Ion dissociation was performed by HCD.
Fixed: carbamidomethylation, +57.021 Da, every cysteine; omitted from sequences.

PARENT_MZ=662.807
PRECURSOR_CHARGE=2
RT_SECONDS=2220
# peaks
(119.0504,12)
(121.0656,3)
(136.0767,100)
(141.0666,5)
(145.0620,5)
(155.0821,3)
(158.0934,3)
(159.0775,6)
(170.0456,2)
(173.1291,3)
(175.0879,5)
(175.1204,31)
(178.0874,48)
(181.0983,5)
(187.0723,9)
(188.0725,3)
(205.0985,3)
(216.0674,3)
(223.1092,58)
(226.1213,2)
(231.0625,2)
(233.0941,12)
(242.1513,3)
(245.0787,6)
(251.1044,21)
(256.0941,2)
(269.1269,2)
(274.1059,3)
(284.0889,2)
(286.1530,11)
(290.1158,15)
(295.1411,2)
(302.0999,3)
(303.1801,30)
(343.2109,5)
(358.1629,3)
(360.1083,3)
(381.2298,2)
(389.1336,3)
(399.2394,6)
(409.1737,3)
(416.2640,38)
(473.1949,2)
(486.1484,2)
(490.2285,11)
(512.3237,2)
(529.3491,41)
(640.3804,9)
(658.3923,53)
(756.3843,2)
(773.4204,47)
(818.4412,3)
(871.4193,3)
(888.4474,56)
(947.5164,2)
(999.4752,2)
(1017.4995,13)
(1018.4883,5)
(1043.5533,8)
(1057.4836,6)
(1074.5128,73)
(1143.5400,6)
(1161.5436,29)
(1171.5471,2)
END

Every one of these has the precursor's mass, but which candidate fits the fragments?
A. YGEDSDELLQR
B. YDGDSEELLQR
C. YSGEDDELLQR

C, namely YSGEDDELLQR.

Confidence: 99%
Fragment ions: 175.12 [y1]; 303.18 [y2]; 416.26 [y3]; 529.35 [y4]; 658.39 [y5]; 773.42 [y6]; 888.45 [y7]; 1017.50 [y8]; 1074.51 [y9]; 1161.54 [y10]; 251.10 [b2]; 158.09 [y1-NH3]; 286.15 [y2-NH3]; 399.24 [y3-NH3]; 512.32 [y4-NH3]; 640.38 [y5-H2O]; 871.42 [y7-NH3]; 999.48 [y8-H2O]; 1057.48 [y9-NH3]; 1143.54 [y10-H2O]; 233.09 [b2-H2O]; 290.12 [b3-H2O]; 223.11 [a2]; 145.06 [int. SG]; 159.08 [int. GE-CO]; 187.07 [int. GE]; 231.06 [int. DD]; 242.15 [int. LQ]; 245.08 [int. ED]; 256.09 [int. SGE-H2O]; 274.11 [int. SGE]; 284.09 [int. GED-H2O]; 302.10 [int. GED]; 358.16 [int. DEL]; 360.11 [int. EDD]; 389.13 [int. SGED]; 136.08 [immonium Y]